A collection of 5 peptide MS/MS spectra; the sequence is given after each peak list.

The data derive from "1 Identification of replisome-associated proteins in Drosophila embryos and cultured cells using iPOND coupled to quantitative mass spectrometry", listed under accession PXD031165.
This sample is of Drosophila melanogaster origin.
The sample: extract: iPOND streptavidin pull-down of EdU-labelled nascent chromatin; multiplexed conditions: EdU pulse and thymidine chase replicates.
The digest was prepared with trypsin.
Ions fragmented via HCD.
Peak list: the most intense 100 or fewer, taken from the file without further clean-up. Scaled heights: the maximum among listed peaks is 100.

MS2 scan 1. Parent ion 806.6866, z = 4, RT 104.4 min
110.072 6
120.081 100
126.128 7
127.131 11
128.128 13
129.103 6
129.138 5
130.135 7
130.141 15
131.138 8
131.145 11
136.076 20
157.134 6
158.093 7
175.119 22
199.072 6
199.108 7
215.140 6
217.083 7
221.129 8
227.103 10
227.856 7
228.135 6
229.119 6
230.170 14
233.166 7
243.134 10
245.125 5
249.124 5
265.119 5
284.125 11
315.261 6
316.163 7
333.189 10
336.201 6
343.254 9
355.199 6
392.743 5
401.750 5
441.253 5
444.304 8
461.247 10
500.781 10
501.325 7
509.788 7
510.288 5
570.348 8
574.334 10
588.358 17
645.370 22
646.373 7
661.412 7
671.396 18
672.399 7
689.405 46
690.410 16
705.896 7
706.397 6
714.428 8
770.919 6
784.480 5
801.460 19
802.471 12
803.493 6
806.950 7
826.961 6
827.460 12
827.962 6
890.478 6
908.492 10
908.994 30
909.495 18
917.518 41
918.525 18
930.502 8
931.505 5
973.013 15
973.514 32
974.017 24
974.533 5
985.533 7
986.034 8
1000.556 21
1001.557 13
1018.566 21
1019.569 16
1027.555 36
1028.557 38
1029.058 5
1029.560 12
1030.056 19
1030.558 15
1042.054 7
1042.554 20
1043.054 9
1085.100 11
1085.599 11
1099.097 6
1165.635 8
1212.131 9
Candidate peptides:
1. [TMT6plex]-LTGSTLDTFLEYIERNLPEGVALQASR with an M+1 precursor | 0.99
Calculated mass: 3221.7135 Da
Matched intensity: 83%
Measured neutral mass: 3222.717 Da (M+1 peak)
Ion assignments:
  120.081 imm F
  126.128 reporter
  127.131 reporter
  128.128 reporter
  129.138 reporter
  130.135 reporter
  130.141 reporter
  131.138 reporter
  131.145 reporter
  136.076 imm Y
  158.093 y1-NH3
  175.119 y1
  199.072 DT-H2O internal
  199.108 PE-CO internal
  215.140 TL internal
  217.083 DT internal
  221.129 TF-CO internal
  227.103 PE internal
  228.135 NL internal
  229.119 LD internal
  230.170 tag ion
  243.134 LE internal
  245.125 y2-NH3
  249.124 TF internal
  284.125 PEG internal
  315.261 a1
  316.163 y3-NH3
  333.189 y3
  343.254 b1
  444.304 b2
  461.247 y4
  501.325 b3
  570.348 b4-H2O
  574.334 y5
  588.358 b4
  645.370 y6
  646.373 y6 13C
  661.412 a5
  671.396 b5-H2O
  672.399 b5-H2O 13C
  689.405 b5
  690.410 b5 13C
  705.896 y13++
  706.397 y13++ 13C
  784.480 b6-H2O
  801.460 y8
  826.961 y15++
  827.460 y15++ 13C
  827.962 y15++ 13C2
  908.492 y16++
  908.994 y16++ 13C
  909.495 y16++ 13C2
  917.518 b7
  918.525 b7 13C
  930.502 y9
  931.505 y9 13C
  973.013 y17++
  973.514 y17++ 13C
  974.017 y17++ 13C2
  1000.556 b8-H2O
  1001.557 b8-H2O 13C
  1018.566 b8
  1019.569 b8 13C
  1027.555 y10
  1028.557 y10 13C
  1029.560 y10 13C2
  1030.558 y10 13C3
  1042.054 b16++
  1042.554 b16++ 13C
  1043.054 b16++ 13C2
  1165.635 b9

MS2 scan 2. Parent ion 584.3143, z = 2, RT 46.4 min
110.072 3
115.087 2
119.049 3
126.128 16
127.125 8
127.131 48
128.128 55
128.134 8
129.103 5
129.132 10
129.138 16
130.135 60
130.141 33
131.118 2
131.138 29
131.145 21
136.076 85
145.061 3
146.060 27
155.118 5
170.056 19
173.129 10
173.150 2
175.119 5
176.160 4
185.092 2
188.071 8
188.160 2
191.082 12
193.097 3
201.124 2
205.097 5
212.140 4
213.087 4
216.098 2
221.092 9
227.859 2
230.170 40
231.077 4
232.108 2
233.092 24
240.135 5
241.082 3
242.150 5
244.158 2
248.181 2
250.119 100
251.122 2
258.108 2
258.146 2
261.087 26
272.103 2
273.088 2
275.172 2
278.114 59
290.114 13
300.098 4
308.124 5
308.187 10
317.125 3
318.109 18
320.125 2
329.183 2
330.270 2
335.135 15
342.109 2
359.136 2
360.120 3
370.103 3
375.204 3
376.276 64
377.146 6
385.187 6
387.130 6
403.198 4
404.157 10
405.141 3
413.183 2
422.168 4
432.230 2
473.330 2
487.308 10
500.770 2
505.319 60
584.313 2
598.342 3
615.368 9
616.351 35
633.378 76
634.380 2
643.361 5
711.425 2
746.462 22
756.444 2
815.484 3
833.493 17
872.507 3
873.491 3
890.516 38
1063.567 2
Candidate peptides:
1. NYGSIQEK[TMT6plex] | 0.99
Calculated mass: 1166.6134 Da
Matched intensity: 82%
Measured neutral mass: 1166.614 Da
Ion assignments:
  126.128 reporter
  127.125 reporter
  127.131 reporter
  128.128 reporter
  128.134 reporter
  129.132 reporter
  129.138 reporter
  130.135 reporter
  130.141 reporter
  131.138 reporter
  131.145 reporter
  136.076 imm Y
  145.061 GS internal
  173.129 SI-CO internal
  193.097 YG-CO internal
  201.124 SI internal
  221.092 YG internal
  230.170 tag ion
  240.135 GSI-H2O internal
  242.150 IQ internal
  250.119 a2
  251.122 a2 13C
  258.108 QE internal
  258.146 GSI internal
  261.087 b2-NH3
  278.114 b2
  290.114 YGS-H2O internal
  308.124 YGS internal
  317.125 b3-H2O
  318.109 b3-NH3
  329.183 SIQ internal
  335.135 b3
  376.276 y1
  404.157 b4-H2O
  405.141 b4-NH3
  422.168 b4
  487.308 y2-H2O
  505.319 y2
  584.313 prec++
  615.368 y3-H2O
  616.351 y3-NH3
  633.378 y3
  634.380 y3 13C
  746.462 y4
  815.484 y5-H2O
  833.493 y5
  872.507 y6-H2O
  873.491 y6-NH3
  890.516 y6

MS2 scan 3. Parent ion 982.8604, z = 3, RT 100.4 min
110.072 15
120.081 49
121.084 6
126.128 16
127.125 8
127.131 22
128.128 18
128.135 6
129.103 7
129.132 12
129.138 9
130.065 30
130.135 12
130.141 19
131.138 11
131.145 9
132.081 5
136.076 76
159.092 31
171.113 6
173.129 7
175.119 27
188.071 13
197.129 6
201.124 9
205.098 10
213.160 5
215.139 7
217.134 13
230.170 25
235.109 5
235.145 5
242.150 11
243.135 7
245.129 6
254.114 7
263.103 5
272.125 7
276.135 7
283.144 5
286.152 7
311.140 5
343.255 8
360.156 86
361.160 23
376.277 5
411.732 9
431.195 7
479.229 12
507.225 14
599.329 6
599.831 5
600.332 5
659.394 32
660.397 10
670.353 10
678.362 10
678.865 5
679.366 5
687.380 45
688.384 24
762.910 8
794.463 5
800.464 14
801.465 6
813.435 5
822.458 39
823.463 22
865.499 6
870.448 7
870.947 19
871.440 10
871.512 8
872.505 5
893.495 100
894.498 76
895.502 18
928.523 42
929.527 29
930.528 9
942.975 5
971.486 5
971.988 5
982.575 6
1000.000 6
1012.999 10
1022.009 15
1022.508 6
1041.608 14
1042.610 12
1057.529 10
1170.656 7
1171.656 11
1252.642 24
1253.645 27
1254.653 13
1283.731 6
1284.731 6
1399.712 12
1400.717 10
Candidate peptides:
1. [TMT6plex]-LSTQYAPFDFYVIELGALPSSLQR with an M+2 precursor | 0.99
Calculated mass: 2943.5585 Da
Matched intensity: 80%
From protein: Cytoplasmic tRNA 2-thiolation protein 2 (Ctu2, Q9VIV3)
Measured neutral mass: 2945.559 Da (M+2 peak)
Ion assignments:
  120.081 imm F
  121.084 imm F 13C
  126.128 reporter
  127.125 reporter
  127.131 reporter
  128.128 reporter
  128.135 reporter
  129.132 reporter
  129.138 reporter
  130.135 reporter
  130.141 reporter
  131.138 reporter
  131.145 reporter
  136.076 imm Y
  171.113 LG internal
  173.129 SL-CO internal
  175.119 y1
  201.124 SL internal
  213.160 VI internal
  215.139 IE-CO internal
  217.134 PF-CO internal
  230.170 tag ion
  235.109 YA internal
  242.150 LQ internal
  243.135 IE internal
  245.129 PF internal
  254.114 PSS-H2O internal
  263.103 FD internal
  272.125 PSS internal
  283.144 FY-CO internal
  286.152 y2-NH3
  311.140 FY internal
  343.255 b1
  360.156 PFD internal
  361.160 PFD internal 13C
  431.195 APFD internal
  479.229 YAPF internal
  507.225 PFDF internal
  659.394 b4
  660.397 b4 13C
  670.353 y6-NH3
  687.380 y6
  688.384 y6 13C
  794.463 a5
  800.464 y7
  801.465 y7 13C
  822.458 b5
  823.463 b5 13C
  865.499 a6
  893.495 b6
  894.498 b6 13C
  895.502 b6 13C2
  928.523 y9
  929.527 y9 13C
  930.528 y9 13C2
  1041.608 y10
  1042.610 y10 13C
  1170.656 y11
  1171.656 y11 13C
  1252.642 b9
  1253.645 b9 13C
  1254.653 b9 13C2
  1283.731 y12
  1284.731 y12 13C
  1399.712 b10
  1400.717 b10 13C

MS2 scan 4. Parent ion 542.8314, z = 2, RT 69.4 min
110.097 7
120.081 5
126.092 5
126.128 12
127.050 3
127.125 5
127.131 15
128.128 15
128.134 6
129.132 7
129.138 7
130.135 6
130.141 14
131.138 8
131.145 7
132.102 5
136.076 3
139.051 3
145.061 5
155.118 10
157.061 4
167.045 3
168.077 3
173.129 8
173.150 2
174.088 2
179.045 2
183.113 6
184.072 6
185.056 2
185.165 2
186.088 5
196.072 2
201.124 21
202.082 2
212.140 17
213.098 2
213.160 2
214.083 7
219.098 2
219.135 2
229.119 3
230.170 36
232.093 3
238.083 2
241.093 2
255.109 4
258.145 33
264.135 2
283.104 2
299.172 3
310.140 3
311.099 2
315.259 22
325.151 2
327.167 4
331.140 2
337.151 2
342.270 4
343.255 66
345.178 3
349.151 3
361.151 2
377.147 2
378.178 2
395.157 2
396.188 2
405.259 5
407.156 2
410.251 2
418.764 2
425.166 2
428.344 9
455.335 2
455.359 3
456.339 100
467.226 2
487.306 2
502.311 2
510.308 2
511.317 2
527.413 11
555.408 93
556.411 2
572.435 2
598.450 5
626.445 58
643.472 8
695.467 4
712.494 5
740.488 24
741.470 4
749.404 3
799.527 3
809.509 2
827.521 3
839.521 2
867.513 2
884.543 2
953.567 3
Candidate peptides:
1. [TMT6plex]-IIVANSGS[Dehydrated]L | 0.90
Calculated mass: 1083.6491 Da
Matched intensity: 79%
Measured neutral mass: 1083.648 Da
Ion assignments:
  126.128 reporter
  127.050 GS[Dehydrated] internal
  127.125 reporter
  127.131 reporter
  128.128 reporter
  128.134 reporter
  129.132 reporter
  129.138 reporter
  130.135 reporter
  130.141 reporter
  131.138 reporter
  131.145 reporter
  132.102 y1
  145.061 SG internal
  174.088 NS-CO internal
  183.113 y2-H2O
  184.072 NS-H2O internal
  185.165 IV-CO internal
  186.088 AN internal
  196.072 SGS[Dehydrated]-H2O internal
  201.124 y2
  202.082 NS internal
  213.160 IV internal
  214.083 SGS[Dehydrated] internal
  230.170 tag ion
  258.145 y3
  315.259 a1
  327.167 y4-H2O
  343.255 b1
  345.178 y4
  428.344 a2
  456.339 b2
  527.413 a3
  555.408 b3
  556.411 b3 13C
  598.450 a4
  626.445 b4
  712.494 a5
  740.488 b5
  799.527 a6
  809.509 b6-H2O
  827.521 b6
  867.513 b7-NH3
  884.543 b7
  953.567 b8

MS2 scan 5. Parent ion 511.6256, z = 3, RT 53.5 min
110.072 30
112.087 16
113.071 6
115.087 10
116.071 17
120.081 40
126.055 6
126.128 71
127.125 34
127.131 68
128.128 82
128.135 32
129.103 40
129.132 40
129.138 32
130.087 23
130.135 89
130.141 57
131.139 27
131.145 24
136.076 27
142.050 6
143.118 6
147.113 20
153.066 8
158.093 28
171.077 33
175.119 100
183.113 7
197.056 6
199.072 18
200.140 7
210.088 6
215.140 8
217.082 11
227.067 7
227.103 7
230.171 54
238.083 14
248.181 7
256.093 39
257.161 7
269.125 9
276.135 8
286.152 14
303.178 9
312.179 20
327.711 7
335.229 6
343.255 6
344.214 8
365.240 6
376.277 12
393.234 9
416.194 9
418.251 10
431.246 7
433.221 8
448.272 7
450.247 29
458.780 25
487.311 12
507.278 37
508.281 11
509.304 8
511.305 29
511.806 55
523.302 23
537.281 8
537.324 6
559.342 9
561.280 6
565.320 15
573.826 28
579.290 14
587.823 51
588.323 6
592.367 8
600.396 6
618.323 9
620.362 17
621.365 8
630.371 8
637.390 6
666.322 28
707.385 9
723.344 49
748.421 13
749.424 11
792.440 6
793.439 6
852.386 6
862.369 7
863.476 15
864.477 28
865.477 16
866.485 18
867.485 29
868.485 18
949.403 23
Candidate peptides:
1. K[TMT6plex]ELPEAVYQAR | 0.90
Calculated mass: 1531.8561 Da
Matched intensity: 40%
From protein: Peptide deformylase (CG6482, Q9VGY2)
Measured neutral mass: 1531.855 Da
Ion assignments:
  112.087 imm R-NH3
  126.128 reporter
  127.125 reporter
  127.131 reporter
  128.128 reporter
  128.135 reporter
  129.132 reporter
  129.138 reporter
  130.135 reporter
  130.141 reporter
  131.139 reporter
  131.145 reporter
  136.076 imm Y
  158.093 y1-NH3
  175.119 y1
  230.171 tag ion
  487.311 b2
  537.281 y4
  600.396 b3
  707.385 y6